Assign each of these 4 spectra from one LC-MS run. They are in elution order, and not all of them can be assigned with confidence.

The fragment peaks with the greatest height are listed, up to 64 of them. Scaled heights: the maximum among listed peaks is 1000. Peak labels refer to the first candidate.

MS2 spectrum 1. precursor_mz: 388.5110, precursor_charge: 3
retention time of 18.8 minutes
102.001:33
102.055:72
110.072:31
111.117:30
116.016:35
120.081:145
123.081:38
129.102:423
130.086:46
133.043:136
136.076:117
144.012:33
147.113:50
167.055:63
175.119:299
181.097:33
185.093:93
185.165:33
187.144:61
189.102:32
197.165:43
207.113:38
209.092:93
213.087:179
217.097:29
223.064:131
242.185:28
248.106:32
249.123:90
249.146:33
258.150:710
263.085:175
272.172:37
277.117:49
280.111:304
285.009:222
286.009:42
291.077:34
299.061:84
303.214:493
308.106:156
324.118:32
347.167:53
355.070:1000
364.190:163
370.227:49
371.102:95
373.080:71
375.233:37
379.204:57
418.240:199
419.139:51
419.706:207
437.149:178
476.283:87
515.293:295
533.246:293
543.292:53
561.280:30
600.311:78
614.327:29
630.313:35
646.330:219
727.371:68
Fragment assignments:
Imm-E: 102.055
Imm-F: 120.081
a1: 133.043
y1: 175.119
internal PD-CO: 185.093
internal PD: 213.087
internal FE-CO: 249.123
y4-H2O++: 249.146
y4++: 258.150
internal FE: 277.117
a2: 280.111
y2: 303.214
b2: 308.106
y6++: 364.190
y3: 418.240
b3-H2O: 419.139
y7-H2O++: 419.706
b3: 437.149
y4: 515.293
y6: 727.371
First choice: C[Carbamidomethyl]FEPDPDKR
Estimated probability: 99%
Runners-up: none close
Mass error: +3.0 ppm
Source protein: Mitogen-activated protein kinase kinase kinase 5 (MAP3K5, Q99683)
Taxon: Homo sapiens

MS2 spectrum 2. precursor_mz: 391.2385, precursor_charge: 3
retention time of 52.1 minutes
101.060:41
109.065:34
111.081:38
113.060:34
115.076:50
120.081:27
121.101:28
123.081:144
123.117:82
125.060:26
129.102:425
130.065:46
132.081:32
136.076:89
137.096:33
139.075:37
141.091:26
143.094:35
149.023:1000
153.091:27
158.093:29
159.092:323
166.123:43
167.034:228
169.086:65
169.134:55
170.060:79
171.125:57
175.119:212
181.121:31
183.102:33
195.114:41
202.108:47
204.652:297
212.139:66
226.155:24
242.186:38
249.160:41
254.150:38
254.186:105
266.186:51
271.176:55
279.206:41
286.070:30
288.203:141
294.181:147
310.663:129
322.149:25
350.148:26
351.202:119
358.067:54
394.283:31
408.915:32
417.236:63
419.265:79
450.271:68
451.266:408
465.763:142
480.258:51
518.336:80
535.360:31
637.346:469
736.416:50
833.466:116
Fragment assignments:
Imm-Y: 136.076
y1-NH3: 158.093
Imm-W: 159.092
y1: 175.119
b2: 242.186
y2-NH3: 271.176
y2: 288.203
internal PPV: 294.181
y4-NH3++: 310.663
y6++: 417.236
b4-NH3: 419.265
y3: 451.266
y7++: 465.763
internal PPVW: 480.258
b5-NH3: 518.336
b5: 535.360
y4: 637.346
y5: 736.416
y6: 833.466
First choice: LKPPVWYLR
Estimated probability: 98%
Runners-up: none close
Mass error: +2.0 ppm
Source protein: Mitogen-activated protein kinase kinase kinase 15 (MAP3K15, Q6ZN16)
Taxon: Homo sapiens

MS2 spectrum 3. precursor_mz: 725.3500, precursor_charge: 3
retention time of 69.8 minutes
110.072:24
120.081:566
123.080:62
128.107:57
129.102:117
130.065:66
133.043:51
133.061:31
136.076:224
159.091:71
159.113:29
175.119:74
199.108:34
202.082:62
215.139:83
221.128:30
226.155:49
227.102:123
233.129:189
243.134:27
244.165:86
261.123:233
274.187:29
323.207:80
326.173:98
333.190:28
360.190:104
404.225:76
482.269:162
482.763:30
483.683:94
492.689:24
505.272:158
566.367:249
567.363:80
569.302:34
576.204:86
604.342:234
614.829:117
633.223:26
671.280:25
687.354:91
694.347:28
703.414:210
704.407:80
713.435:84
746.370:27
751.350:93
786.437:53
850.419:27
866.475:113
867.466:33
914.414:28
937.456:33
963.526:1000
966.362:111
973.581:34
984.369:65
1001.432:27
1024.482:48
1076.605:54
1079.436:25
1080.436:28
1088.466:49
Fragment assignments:
Imm-C(cam): 133.043
Imm-Y: 136.076
y1: 175.119
b2: 202.082
internal TL: 215.139
internal PY-CO: 233.129
internal PY: 261.123
y3: 333.190
internal PYV: 360.190
y4: 404.225
y9++: 482.269
y5: 505.272
b5: 576.204
y6: 604.342
b6: 633.223
y7: 703.414
y8: 866.475
y9: 963.526
b9-H2O: 966.362
b9: 984.369
y10: 1076.605
b10-H2O: 1079.436
b10-NH3: 1080.436
First choice: NSDC[Carbamidomethyl]VGSYTLIPYVVTATGR isolated at M+1
Estimated probability: 90%
Runners-up: none close
Source protein: Mitogen-activated protein kinase kinase kinase 6 (MAP3K6, O95382)
Taxon: Homo sapiens

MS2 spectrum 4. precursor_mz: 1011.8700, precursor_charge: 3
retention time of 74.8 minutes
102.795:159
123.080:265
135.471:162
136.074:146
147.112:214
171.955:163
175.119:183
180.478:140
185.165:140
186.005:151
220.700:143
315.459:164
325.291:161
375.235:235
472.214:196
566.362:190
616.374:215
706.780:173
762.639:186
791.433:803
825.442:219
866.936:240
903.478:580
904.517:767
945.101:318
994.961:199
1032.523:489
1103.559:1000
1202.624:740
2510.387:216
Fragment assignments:
Imm-Y: 136.074
y1: 175.119
y3: 375.235
y5: 616.374
b7: 791.433
b16++: 866.936
y8: 903.478
b8: 904.517
y9: 1032.523
y10: 1103.559
y11: 1202.624
First choice: RTTVAYVINEASQ[Deamidated]GQLVVAESEALQSLR
Estimated probability: 35%
Runners-up: RTTVAYVINEASQGQ[Deamidated]LVVAESEALQSLR - 25%; RTTVAYVIN[Deamidated]EASQGQLVVAESEALQSLR - 25%; another sequence or form - 15%
Too few site-determining ions to place the modification firmly.
Source protein: Mitogen-activated protein kinase kinase kinase 5 (MAP3K5, Q99683)
Taxon: Homo sapiens

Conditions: Source species: Homo sapiens. The study examines how the apoptosis signal-regulating kinase (ASK1, ASK2, ASK3) signalosome assembles and what its stoichiometry is in human cells under stress from the lipid electrophile 4-hydroxynonenal (HNE). Tagged and endogenous ASK proteins were immunoprecipitated from cells treated with HNE or ethanol vehicle, with control pull-downs and ASK1 siRNA knockdown, then analysed by targeted mass spectrometry with calibration curves. Complexes were also separated by size exclusion chromatography. The digest was prepared with trypsin. Fragmentation technique: HCD.